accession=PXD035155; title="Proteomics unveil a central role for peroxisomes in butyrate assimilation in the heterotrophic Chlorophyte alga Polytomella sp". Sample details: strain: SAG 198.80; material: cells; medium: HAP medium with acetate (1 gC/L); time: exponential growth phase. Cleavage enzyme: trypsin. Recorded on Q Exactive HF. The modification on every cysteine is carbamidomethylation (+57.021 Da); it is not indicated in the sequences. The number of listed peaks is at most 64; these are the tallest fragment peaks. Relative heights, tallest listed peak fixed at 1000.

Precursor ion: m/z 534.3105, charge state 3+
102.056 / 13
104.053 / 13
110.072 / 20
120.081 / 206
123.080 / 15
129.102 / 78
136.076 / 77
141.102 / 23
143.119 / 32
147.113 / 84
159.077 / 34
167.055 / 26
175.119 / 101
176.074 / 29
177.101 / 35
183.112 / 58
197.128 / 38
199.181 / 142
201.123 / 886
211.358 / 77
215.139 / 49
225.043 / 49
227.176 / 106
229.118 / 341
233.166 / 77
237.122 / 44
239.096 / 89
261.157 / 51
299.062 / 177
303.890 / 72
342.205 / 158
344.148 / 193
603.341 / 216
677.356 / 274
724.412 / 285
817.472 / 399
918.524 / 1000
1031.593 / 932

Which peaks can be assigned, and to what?
147.11 -> y1 +K; 603.34 -> y5; 817.47 -> y7 +TI; 918.52 -> y8 +T; 1031.59 -> y9 +L; 229.12 -> b2 +DL; 344.15 -> b3 +D; 129.10 -> y1-H2O; 201.12 -> a2; 197.13 -> internal LT-H2O; 199.18 -> internal LI-CO; 215.14 -> internal LT; 227.18 -> internal LI; 342.21 -> internal LDL

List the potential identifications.
DLDLILTTIKDNVK (99%)

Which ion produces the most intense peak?
The ion y8 gives the peak at m/z 918.524; it corresponds to the last 8 residues (TTIKDNVK), charge 1+.

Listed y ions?
y1, y5, y7, y8 and y9.

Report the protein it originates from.
Uncharacterized protein (PPAR00522_LOCUS20235, A0A7S0VQ69, Polytomella parva), residues 773 to 786.